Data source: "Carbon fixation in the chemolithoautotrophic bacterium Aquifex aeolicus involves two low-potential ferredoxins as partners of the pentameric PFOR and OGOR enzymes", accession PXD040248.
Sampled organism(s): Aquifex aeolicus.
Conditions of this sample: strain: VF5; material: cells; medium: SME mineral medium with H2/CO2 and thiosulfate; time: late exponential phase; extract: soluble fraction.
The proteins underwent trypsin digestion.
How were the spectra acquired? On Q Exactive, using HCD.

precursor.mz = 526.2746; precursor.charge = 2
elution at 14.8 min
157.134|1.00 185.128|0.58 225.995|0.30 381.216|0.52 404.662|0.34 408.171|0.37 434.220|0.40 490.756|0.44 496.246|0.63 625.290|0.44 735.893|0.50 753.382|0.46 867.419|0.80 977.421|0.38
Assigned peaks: 381.216 = y3 +SFK, 496.246 = y4 +N[+0.9840], 625.290 = y5 +E, 753.382 = y6 +K, 867.419 = y7 +N, 434.220 = y7++, 490.756 = y8++ +L, 185.128 = b2 +AL, 157.134 = a2
Assignment: ALNKEN[+0.9840]SFK (0.98)
Modified residues: deamidation on N6
Molecular formula: C46H74N12O16
Calculated mass: 1050.5346 Da
Matched intensity: 73%
Taxon: Aquifex aeolicus
Observed mass: 1050.535 Da
Order taken from the database: S7-K9